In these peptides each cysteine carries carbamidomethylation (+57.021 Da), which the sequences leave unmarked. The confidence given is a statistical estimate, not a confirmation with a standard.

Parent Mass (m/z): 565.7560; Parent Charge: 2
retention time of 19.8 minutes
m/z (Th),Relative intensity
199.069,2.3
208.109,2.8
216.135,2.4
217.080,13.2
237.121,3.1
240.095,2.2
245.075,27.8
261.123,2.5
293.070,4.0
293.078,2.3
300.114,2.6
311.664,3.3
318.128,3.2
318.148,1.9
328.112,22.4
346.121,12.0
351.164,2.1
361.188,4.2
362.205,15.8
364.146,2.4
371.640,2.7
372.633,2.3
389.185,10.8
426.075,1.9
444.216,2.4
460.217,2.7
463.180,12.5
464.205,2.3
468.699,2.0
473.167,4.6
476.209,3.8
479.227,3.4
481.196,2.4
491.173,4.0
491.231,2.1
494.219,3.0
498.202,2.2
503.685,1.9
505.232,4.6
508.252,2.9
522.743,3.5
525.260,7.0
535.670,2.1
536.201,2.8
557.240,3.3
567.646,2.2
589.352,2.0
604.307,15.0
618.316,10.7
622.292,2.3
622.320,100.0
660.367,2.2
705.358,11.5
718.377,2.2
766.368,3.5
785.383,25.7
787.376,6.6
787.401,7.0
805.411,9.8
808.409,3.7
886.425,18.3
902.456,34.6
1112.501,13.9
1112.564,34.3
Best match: DETYPYGASK
Assignment confidence: 0.99
PTMs: none
Precursor error: +4.1 ppm
Source protein: D-xylose 1-dehydrogenase (CCNA_01642, A0A0H3C8G0)
Position in protein: 157-166
Measured neutral mass: 1129.497 Da
Interpreted peaks: 362.21 (y4), 525.26 (y5 +Y), 622.32 (y6 +P), 311.66 (y6 2+), 785.38 (y7 +Y), 886.43 (y8 +T), 245.08 (b2 +DE), 346.12 (b3 +T), 216.14 (y2-H2O), 604.31 (y6-H2O), 328.11 (b3-H2O), 491.17 (b4-H2O), 217.08 (a2), 318.13 (a3), 557.24 (parent-NH3 2+), 261.12 (internal YP), 476.21 (internal PYGAS)

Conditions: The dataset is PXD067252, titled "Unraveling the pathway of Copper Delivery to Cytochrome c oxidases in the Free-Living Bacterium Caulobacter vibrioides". Source species: Caulobacter vibrioides NA1000. Sample details: strain: NA1000; material: whole cells. Enzyme used for proteolysis: trypsin. MS used: timsTOF Pro.